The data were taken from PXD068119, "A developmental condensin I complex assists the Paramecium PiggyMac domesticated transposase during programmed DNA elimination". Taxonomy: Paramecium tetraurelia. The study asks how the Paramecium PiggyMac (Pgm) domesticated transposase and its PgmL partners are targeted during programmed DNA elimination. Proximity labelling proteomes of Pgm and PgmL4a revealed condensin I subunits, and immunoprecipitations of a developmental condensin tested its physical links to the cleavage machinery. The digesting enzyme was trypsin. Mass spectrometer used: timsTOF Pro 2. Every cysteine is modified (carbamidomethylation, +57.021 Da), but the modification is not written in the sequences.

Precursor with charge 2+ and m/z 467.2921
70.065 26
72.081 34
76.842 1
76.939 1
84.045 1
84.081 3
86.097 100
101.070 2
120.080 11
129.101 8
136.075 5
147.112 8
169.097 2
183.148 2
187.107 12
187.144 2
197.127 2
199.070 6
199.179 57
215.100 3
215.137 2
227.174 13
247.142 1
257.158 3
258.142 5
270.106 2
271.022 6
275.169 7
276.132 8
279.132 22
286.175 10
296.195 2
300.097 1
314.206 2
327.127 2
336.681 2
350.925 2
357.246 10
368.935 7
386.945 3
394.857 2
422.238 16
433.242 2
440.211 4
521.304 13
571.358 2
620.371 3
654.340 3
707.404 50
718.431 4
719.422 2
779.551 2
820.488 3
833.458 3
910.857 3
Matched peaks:
ion	m/z
y1	147.112
y2	275.169
y3	422.238
y4	521.304
y5	620.371
y6	707.404
y7	820.488
b2	227.174
b3	314.206
y1-H2O	129.101
y2-H2O	257.158
y2-NH3	258.142
b3-H2O	296.195
a2	199.179
int. SV-H2O	169.097
int. SV	187.107
int. VF	247.142
int. FQ	276.132
int. SVV	286.175
int. SVVF	433.242
immonium V	72.081
immonium Q-NH3	84.045
immonium K-NH3	84.081
immonium L/I	86.097
immonium Q	101.070
immonium F	120.080
ID: LLSVVFQK - firm, 99%
Precursor error: +0.2 ppm
Explained intensity: 74%
Cleavages seen: 7 of 7
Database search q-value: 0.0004
Residues whose order the peaks leave open: none